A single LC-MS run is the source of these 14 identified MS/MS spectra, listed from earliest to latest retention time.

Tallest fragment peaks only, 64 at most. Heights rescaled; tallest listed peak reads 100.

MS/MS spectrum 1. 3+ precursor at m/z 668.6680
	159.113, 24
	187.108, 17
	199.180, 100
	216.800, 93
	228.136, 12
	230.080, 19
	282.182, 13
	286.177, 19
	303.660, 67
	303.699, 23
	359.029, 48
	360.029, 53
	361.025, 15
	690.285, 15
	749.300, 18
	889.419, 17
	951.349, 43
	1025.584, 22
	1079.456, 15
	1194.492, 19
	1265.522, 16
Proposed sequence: LISVVLNADKSDSDDDAAR 90%
Precursor mass error: +0.7 ppm
Residues whose order the peaks leave open: S3-L6, S11-D12, S13-R19
Assignments:
ion	m/z
a2	199.180
internal SVV	286.177
y13^2+	690.285
y7	749.300
y17^2+	889.419
y9	951.349
y10	1079.456
y11	1194.492
y12	1265.522

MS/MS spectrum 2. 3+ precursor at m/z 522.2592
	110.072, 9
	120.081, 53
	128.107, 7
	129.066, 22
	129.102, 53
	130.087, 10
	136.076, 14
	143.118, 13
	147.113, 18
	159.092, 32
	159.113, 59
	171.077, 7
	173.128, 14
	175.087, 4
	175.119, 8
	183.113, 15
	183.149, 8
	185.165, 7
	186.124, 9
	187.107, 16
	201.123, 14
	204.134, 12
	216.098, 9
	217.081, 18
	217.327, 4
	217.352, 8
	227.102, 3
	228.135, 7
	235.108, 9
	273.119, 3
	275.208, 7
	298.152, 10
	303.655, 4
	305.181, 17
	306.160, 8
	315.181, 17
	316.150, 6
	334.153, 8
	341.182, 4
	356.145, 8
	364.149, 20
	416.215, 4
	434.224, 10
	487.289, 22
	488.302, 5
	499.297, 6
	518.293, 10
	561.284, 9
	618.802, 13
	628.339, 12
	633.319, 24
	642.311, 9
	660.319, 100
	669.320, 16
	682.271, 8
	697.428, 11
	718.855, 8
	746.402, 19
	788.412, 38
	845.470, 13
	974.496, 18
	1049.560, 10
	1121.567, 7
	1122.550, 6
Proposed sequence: GAVTDFWKPEETGK 99%
Precursor mass error: -0.7 ppm
Residues whose order the peaks leave open: G1-A2, P9-E10
Assignments:
ion	m/z
immonium F	120.081
b2	129.066
y1-H2O	129.102
y1-NH3	130.087
y1	147.113
immonium W	159.092
internal VT-CO	173.128
internal VT-H2O	183.113
y2-H2O	186.124
y2-NH3	187.107
internal VT	201.123
y2	204.134
internal TD	217.081
internal PE	227.102
b3	228.135
y3	305.181
internal FW-CO	306.160
internal WK	315.181
internal VTD	316.150
internal FW	334.153
internal PEE	356.145
internal TDF	364.149
y4-H2O	416.215
y4	434.224
y9^2+	561.284
y10^2+	618.802
y6-H2O	642.311
y6	660.319
y11^2+	669.320
y12^2+	718.855
y7	788.412
y8	974.496
y9	1121.567

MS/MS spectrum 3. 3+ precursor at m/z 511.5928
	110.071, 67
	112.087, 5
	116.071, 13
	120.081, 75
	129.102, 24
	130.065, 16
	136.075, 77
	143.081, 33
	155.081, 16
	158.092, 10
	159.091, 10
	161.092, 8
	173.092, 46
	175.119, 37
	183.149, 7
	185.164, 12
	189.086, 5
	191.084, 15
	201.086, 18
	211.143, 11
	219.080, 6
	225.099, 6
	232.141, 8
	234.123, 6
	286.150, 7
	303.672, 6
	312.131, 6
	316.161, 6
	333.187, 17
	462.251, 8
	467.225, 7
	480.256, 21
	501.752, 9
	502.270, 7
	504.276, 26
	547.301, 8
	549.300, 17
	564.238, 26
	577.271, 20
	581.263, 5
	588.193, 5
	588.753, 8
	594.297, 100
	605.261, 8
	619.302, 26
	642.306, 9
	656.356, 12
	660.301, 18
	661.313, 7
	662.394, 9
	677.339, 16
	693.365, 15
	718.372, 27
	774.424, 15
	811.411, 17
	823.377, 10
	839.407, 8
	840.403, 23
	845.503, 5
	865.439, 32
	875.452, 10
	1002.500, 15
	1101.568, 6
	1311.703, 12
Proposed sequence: KFWTNYVNFTGR 99%
Precursor mass error: -0.4 ppm
Residues whose order the peaks leave open: K1-W3, T4-N5
Assignments:
ion	m/z
immonium R-NH3	112.087
immonium F	120.081
immonium Y	136.075
y1-NH3	158.092
immonium W	159.091
y1	175.119
y2	232.141
y3-NH3	316.161
y3	333.187
b3	462.251
y4	480.256
y5-NH3	577.271
y5	594.297
b10-H2O^2+	642.306
b5	677.339
y6	693.365
b6-NH3	823.377
y7-NH3	839.407
b6	840.403
Another precursor seems to contribute: AESMSSHPLVHFVDSLER/4 at m/z 511.00, with b2 201.086, y4 504.276, y5 619.302, y6 718.372, y7 865.439, y8 1002.500, y9 1101.568, y11 1311.703

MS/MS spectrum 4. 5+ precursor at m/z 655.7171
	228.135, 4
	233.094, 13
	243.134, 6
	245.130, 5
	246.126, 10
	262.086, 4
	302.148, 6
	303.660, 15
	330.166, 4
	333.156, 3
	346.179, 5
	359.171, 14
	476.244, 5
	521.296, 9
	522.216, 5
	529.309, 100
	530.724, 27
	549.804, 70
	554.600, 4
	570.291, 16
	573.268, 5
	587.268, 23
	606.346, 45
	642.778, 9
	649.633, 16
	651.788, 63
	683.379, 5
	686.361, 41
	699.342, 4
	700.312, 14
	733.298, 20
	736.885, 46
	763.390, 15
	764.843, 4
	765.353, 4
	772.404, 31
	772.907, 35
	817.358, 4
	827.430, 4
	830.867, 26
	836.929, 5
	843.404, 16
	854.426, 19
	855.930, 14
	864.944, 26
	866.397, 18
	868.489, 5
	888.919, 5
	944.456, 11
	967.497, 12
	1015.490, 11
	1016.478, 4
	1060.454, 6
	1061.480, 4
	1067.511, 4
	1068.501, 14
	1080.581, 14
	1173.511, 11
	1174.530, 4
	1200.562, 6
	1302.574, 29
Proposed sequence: NETHNHPTEIEPFGGAATC(cam)IGGAIRDPLSGR 90%
Precursor mass error: -2.9 ppm
Residues whose order the peaks leave open: N1-H6, P7-E9, G22-D26, P27-R31
Assignments:
ion	m/z
internal IGG	228.135
b4-NH3^2+	233.094
internal EI	243.134
internal PF	245.130
internal TC(cam)	262.086
y3-NH3	302.148
internal FGGA	333.156
internal PFGG	359.171
y10^2+	521.296
b9-NH3^2+	522.216
y5	529.309
b9^2+	530.724
y11^2+	549.804
b10^2+	587.268
y12^2+	606.346
b11-H2O^2+	642.778
b11^2+	651.788
y13^2+	686.361
b12^2+	700.312
b6	733.298
y14^2+	736.885
y15-H2O^2+	763.390
b13-H2O^2+	764.843
y15^2+	772.404
y15^2+ M+1	772.907
y17-H2O^2+	827.430
b15^2+	830.867
y18-H2O^2+	855.930
y18^2+	864.944
b16^2+	866.397
b9	1060.454
y11-H2O	1080.581
b10	1173.511
b11	1302.574

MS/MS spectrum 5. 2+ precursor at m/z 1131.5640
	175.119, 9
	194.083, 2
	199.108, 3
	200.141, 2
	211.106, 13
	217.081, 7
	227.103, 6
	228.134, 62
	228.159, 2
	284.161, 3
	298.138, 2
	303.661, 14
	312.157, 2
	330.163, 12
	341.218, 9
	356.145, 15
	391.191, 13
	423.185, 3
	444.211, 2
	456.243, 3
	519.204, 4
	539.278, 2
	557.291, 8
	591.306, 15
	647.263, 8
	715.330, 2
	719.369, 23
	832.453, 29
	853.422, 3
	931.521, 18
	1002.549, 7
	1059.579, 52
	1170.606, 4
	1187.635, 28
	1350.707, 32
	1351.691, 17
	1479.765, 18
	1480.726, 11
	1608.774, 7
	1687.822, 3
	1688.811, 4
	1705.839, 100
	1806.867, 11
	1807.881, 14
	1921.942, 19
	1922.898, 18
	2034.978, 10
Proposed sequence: VQIDTPEEYQGAVIQSLSER 99%
Precursor mass error: -1.8 ppm
Residues whose order the peaks leave open: V1-Q2, S16-L17, S18-E19
Assignments:
ion	m/z
y1	175.119
internal TP	199.108
a2	200.141
b2-NH3	211.106
internal DT	217.081
internal PE	227.103
b2	228.134
internal IDT-H2O	312.157
internal IDT	330.163
b3	341.218
internal PEE	356.145
y3	391.191
b4	456.243
internal PEEY	519.204
b5-H2O	539.278
b5	557.291
y5	591.306
internal PEEYQ	647.263
y6	719.369
y7	832.453
y15^2+	853.422
y8	931.521
y9	1002.549
y10	1059.579
y11-NH3	1170.606
y11	1187.635
y12	1350.707
y13	1479.765
y14	1608.774
y15-H2O	1687.822
y15-NH3	1688.811
y15	1705.839
y16	1806.867
y16 M+1	1807.881
y17	1921.942
y18	2034.978

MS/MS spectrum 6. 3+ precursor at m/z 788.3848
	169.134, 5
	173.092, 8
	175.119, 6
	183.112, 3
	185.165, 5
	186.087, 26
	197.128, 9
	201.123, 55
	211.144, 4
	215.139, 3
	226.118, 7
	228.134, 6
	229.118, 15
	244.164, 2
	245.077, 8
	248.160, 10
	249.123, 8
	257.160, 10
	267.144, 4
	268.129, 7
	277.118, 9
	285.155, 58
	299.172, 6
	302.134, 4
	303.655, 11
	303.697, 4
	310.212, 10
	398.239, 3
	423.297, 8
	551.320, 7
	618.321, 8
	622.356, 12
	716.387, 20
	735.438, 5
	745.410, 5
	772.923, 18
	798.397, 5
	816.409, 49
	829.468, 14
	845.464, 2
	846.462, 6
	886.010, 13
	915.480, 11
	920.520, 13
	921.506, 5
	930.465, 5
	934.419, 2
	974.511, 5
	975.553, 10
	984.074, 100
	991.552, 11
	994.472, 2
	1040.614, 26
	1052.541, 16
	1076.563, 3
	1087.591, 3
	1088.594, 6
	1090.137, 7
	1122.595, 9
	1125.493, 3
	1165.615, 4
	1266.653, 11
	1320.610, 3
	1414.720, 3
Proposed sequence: DIFENSDYITIHVPLNDETK 90%
Precursor mass error: -0.1 ppm
Residues whose order the peaks leave open: D1-I2, E4-I9, P14-E18, T19-K20
Assignments:
ion	m/z
a2	201.123
b2	229.118
y2	248.160
internal VPL	310.212
y7-H2O	798.397
y7	816.409
y8	915.480
y17^2+	994.472
y9	1052.541
y10	1165.615
y11	1266.653

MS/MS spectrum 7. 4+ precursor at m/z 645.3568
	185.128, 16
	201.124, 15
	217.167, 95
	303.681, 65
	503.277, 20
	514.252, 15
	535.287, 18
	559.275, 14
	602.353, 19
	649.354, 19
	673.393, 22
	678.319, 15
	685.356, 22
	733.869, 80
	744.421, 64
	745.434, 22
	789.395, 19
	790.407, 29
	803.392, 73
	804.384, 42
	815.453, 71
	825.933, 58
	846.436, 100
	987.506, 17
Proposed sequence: HQVIPDRIEAGSYIALAAAVGEGIK 90%
Precursor mass error: +2.6 ppm
Residues whose order the peaks leave open: H1-Y13, G21-K25
Assignments:
ion	m/z
y5	503.277
y6	602.353
y7	673.393
b13^2+	733.869
y8	744.421
b14^2+	790.407
y9	815.453
b15^2+	825.933

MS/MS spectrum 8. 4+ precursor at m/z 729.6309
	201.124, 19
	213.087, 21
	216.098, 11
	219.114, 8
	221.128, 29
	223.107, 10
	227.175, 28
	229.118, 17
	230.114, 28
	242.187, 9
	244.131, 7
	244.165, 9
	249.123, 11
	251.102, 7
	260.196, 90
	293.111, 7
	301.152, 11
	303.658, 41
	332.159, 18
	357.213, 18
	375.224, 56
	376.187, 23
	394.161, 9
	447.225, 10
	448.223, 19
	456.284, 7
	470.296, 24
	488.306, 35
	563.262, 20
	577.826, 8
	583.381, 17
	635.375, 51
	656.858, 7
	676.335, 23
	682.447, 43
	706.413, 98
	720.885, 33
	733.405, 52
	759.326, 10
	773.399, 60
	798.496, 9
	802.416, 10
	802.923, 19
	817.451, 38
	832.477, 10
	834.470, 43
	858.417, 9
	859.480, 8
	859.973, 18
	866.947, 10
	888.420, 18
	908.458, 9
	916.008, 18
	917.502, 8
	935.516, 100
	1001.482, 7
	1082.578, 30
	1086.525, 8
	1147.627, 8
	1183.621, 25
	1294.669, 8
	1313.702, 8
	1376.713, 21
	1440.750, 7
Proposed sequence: ILKDIVKDNDASQYETFTQAFIDLK 99%
Precursor mass error: -0.7 ppm
Residues whose order the peaks leave open: K3-D4, K7-D10, A11-S12, L24-K25
Assignments:
ion	m/z
internal DI-CO	201.124
internal SQ	216.098
internal AF	219.114
internal TF-CO	221.128
b2	227.175
internal DI	229.118
internal TQ	230.114
y2-H2O	242.187
internal TF	249.123
y2	260.196
internal YE	293.111
internal TQA	301.152
y3-H2O	357.213
y3	375.224
internal FID	376.187
internal YET	394.161
internal AFID	447.225
internal KDIV	456.284
b4	470.296
y4	488.306
b10^2+	577.826
b5	583.381
y5	635.375
b12^2+	656.858
b6	682.447
y6	706.413
b13^2+	720.885
b14^2+	802.416
y7-NH3	817.451
y7	834.470
b15-NH3^2+	858.417
b15^2+	866.947
b16-H2O^2+	908.458
y8-H2O	917.502
y8	935.516
y9	1082.578
y10	1183.621
y11-H2O	1294.669
b13	1440.750

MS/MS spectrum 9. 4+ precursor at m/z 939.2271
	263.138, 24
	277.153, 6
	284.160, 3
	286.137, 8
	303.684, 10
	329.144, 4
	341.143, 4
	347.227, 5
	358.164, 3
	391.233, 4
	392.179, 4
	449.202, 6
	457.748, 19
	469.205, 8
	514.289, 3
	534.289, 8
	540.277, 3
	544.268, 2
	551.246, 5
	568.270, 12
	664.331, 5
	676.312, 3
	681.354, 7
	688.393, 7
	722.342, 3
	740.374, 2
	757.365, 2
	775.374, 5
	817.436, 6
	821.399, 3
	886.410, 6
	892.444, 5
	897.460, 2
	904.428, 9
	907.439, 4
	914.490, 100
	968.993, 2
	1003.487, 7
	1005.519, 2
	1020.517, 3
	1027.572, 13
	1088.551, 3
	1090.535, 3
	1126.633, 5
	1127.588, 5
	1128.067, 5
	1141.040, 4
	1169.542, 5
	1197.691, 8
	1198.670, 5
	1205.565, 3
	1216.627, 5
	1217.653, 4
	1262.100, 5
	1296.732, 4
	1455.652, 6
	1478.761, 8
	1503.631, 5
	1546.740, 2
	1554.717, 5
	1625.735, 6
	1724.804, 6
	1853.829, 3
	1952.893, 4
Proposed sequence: ISTSASEVEVTSDESTIEQIDHVVAVLPENQVLSK 90%
Precursor mass error: -1.4 ppm
Residues whose order the peaks leave open: I1-E7, T11-V23, N30-V32, L33-K35
Assignments:
ion	m/z
b3-H2O	284.160
internal PEN	341.143
y3	347.227
y8^2+	457.748
y9^2+	514.289
internal PENQV	568.270
b7	676.312
internal PENQVL	681.354
y6	688.393
b8-H2O	757.365
b8	775.374
y7	817.436
b9-H2O	886.410
y8-NH3	897.460
b9	904.428
y8	914.490
b10	1003.487
y9	1027.572
y10	1126.633
y11	1197.691
y12	1296.732

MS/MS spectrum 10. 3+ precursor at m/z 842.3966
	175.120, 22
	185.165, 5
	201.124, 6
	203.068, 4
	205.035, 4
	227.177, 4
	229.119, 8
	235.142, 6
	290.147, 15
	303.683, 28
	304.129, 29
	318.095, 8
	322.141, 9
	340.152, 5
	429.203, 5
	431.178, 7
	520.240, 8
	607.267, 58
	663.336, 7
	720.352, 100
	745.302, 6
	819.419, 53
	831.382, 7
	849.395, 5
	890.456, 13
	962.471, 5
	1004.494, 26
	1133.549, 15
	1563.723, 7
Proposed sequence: GTYVELDAISDDLENAVISTEDR 90%
Precursor mass error: -5.4 ppm
Residues whose order the peaks leave open: G1-Y3, V4-L6, D7-A8, S10-L13, T20-E21
Assignments:
ion	m/z
y1	175.120
internal IS	201.124
internal SD	203.068
internal VE	229.119
y2	290.147
b3-H2O	304.129
internal SDD	318.095
b3	322.141
internal ISDD	431.178
y4	520.240
y5	607.267
b6	663.336
y6	720.352
y7	819.419
b8-H2O	831.382
b8	849.395
y8	890.456
b9	962.471
y9	1004.494
y10	1133.549
y14	1563.723

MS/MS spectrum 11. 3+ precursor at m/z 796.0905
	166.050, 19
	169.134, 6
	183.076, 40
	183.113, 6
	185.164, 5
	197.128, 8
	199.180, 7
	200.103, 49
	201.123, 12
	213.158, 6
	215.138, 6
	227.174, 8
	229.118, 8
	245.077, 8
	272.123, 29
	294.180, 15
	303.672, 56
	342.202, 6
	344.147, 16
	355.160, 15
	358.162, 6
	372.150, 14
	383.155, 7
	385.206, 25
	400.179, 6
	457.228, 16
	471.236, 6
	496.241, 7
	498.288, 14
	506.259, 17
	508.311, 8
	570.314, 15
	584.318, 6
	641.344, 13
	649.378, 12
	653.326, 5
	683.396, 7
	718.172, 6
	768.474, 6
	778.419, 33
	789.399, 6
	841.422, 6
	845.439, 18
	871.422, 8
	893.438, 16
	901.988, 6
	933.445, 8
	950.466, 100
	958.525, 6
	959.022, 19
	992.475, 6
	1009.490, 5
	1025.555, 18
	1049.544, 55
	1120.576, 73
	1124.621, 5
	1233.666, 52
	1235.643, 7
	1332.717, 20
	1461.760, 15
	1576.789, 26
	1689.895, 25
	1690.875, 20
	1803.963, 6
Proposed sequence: AQGDVLILDEVLAVGDEAFQRK 99%
Precursor mass error: -1.8 ppm
Residues whose order the peaks leave open: A1-Q2, G3-D4, A18-K22
Assignments:
ion	m/z
b2-NH3	183.076
internal VL-CO	185.164
internal LI-CO	199.180
b2	200.103
internal LD-CO	201.123
internal VL	213.158
internal LI	227.174
internal LD	229.118
internal DE	245.077
internal GDV	272.123
internal ILD	342.202
internal DEV	344.147
internal LDE	358.162
b4	372.150
internal GDVL	385.206
internal QGDV	400.179
internal LDEV	457.228
y5	649.378
y6	778.419
y15^2+	845.439
y7	893.438
y16^2+	901.988
y8-NH3	933.445
y8	950.466
y17^2+	958.525
y9	1049.544
y10	1120.576
y11	1233.666
y12	1332.717
y13	1461.760
y14	1576.789
y15	1689.895

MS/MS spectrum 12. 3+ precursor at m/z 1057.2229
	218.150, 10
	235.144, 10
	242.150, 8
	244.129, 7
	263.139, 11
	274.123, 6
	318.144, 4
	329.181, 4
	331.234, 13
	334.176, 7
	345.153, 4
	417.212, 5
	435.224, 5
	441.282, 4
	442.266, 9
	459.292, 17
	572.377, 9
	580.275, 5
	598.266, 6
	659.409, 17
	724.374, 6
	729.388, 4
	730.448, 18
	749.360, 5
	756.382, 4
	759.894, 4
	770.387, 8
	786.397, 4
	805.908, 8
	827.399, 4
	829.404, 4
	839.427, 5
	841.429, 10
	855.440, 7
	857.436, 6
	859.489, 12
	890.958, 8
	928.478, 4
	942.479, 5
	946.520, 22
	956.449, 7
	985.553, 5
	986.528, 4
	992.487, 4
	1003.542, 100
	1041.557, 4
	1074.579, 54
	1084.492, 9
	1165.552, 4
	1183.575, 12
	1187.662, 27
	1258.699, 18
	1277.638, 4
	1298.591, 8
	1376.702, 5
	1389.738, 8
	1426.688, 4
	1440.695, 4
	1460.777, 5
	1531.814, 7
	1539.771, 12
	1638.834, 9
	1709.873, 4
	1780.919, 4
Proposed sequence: VYATYTQEQVDKIVAAMALAGSEASLQLAK 99%
Precursor mass error: +2.9 ppm
Residues whose order the peaks leave open: V1-Y2, Y5-Q7, E8-Q9, V10-D11, A29-K30
Assignments:
ion	m/z
y2	218.150
a2	235.144
internal LQ	242.150
internal DK	244.129
b2	263.139
internal AAM	274.123
internal SLQ	329.181
y3	331.234
b3	334.176
b4-H2O	417.212
b4	435.224
y4-H2O	441.282
y4-NH3	442.266
y4	459.292
y5	572.377
b5-H2O	580.275
y6	659.409
y7	730.448
b13^2+	770.387
b7	827.399
b15^2+	855.440
y8	859.489
b16^2+	890.958
y9	946.520
y10	1003.542
y11	1074.579
b9	1084.492
b10-H2O	1165.552
y12	1187.662
y13	1258.699
b11	1298.591
y14	1389.738
b12	1426.688
y15	1460.777
y16	1531.814
b13	1539.771
b14	1638.834
b15	1709.873
b16	1780.919

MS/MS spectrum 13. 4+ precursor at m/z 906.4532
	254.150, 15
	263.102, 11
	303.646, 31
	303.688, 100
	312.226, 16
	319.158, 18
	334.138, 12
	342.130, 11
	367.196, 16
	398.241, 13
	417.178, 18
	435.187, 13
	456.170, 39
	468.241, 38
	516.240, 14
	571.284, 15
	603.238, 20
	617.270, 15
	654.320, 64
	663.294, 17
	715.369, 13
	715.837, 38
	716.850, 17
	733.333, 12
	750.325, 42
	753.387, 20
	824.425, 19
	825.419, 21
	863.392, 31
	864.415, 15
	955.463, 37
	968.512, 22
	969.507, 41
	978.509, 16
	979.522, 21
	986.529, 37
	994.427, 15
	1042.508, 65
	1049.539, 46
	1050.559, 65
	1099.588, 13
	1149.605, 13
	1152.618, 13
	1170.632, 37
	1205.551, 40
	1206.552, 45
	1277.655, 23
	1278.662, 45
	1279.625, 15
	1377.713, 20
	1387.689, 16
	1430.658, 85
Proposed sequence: LGINPYGLGTIAPDENFVGYTPQYSMAVWTGYK 90%
Precursor mass error: +9.6 ppm
Residues whose order the peaks leave open: L1-N4, P5-G7, L8-T10, P13-T21, P22-Q23, G31-K33
Assignments:
ion	m/z
y5-NH3^2+	319.158
internal PDE	342.130
y3	367.196
b4	398.241
internal PDEN	456.170
y4	468.241
internal PDENF	603.238
y5	654.320
b7	715.369
y12^2+	715.837
y6	753.387
y7	824.425
y8	955.463
b10-H2O	968.512
b10-NH3	969.507
b10	986.529
y9	1042.508
b11	1099.588
b12-H2O	1152.618
b12	1170.632
y10	1205.551
y10 M+1	1206.552
y12	1430.658

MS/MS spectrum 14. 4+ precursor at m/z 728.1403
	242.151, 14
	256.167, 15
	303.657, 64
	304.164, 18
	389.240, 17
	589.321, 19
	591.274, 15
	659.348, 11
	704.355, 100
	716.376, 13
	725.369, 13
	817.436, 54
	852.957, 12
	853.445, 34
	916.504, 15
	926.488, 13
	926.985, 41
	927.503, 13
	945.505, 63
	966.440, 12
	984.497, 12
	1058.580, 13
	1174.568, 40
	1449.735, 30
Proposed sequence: DKFAEILQIFGVVFKEEVLDAEIEK 90%
Precursor mass error: -5.2 ppm
Residues whose order the peaks leave open: D1-E5, G11-V13, F14-K15, V18-D20, A21-E22, I23-K25
Assignments:
ion	m/z
internal LQ	242.151
internal GVV	256.167
internal FGV	304.164
y3	389.240
y5	589.321
b5	591.274
b6	704.355
y12-H2O^2+	716.376
y12^2+	725.369
b7	817.436
y15^2+	852.957
y8	916.504
y16^2+	926.488
b8-H2O	927.503
b8	945.505
b9	1058.580
y10	1174.568
y12	1449.735

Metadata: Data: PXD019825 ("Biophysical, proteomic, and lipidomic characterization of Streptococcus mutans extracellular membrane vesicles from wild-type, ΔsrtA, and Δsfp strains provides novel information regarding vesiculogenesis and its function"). Material from Streptococcus mutans serotype C was analysed. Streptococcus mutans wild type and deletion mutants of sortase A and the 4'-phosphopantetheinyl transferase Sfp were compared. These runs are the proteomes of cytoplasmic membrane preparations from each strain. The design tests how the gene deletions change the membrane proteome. Recorded for this sample: material: cytoplasmic membrane; medium: Terleckyj defined medium; genotype: wild type. The peptides come from proteins digested with trypsin. Note that the instrument was Q Exactive HF.